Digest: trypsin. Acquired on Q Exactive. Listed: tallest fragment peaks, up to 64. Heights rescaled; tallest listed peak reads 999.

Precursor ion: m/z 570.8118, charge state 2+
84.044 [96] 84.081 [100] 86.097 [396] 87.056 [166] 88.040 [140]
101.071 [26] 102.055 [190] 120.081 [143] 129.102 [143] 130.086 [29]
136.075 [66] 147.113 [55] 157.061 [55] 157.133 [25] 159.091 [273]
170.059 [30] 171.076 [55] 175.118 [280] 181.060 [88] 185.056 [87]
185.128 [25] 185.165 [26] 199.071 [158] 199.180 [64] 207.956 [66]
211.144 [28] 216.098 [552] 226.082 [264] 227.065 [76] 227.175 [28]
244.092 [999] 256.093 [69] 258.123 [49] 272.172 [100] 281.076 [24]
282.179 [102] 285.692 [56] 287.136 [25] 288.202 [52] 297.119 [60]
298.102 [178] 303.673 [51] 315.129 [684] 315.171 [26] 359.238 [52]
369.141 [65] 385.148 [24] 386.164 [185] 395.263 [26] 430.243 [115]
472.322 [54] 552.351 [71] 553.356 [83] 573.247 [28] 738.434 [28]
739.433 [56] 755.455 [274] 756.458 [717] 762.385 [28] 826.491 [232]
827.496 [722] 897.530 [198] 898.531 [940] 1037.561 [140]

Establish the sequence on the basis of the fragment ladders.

The precursor, m/z 570.8118 with charge state 2+, has neutral mass 1139.609 Da.

Beginning at water plus a proton (19.018), read the y ions from the C-terminus:
y1 175.118: +156.100 = R
y2 288.202: +113.084 = L/I
y3 359.238: +71.036 = A
y4 472.322: +113.084 = L/I
y6 755.455: +283.133 = a gap that fits P + W (order open)
y7 826.491: +71.036 = A
y8 897.530: +71.039 = A
Subtracting the last y ion from MH+: 243.09 = a gap that fits D + Q, or E + N, or G + W (order open)

Take a proton (1.007) as the start and read the b series from the N-terminus:
b2 244.092: +243.085 = a gap that fits D + Q, or E + N, or G + W (order open)
b3 315.129: +71.037 = A
b4 386.164: +71.035 = A

Putting the steps together: [243.085]AA[283.133]LALR. This is not a full sequence. Read L as L or I.

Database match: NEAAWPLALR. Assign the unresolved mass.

NE weighs 243.086, for the gap of 243.085.
WP weighs 283.132, for the gap of 283.133.
Its calculated mass is 1139.609 Da, and the precursor gives 1139.609.

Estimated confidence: 99%
Peak annotations: 84.044 is Imm-E-H2O; 86.097 is Imm-L/I; 87.056 is a_1; 102.055 is Imm-E; 157.133 is int LA-CO; 159.091 is Imm-W; 175.118 is y_1; 185.128 is int LA; 211.144 is int PL; 216.098 is a_2; 226.082 is b_2-H2O; 227.065 is b_2-NH3; 244.092 is b_2; 258.123 is int AW; 282.179 is int PLA; 287.136 is a_3; 288.202 is y_2; 297.119 is b_3-H2O; 298.102 is b_3-NH3; 315.129 is b_3; 359.238 is y_3; 369.141 is b_4-NH3; 386.164 is b_4; 395.263 is int PLAL; 472.322 is y_4; 552.351 is y_5-NH3; 738.434 is y_6-NH3; 755.455 is y_6; 826.491 is y_7; 897.530 is y_8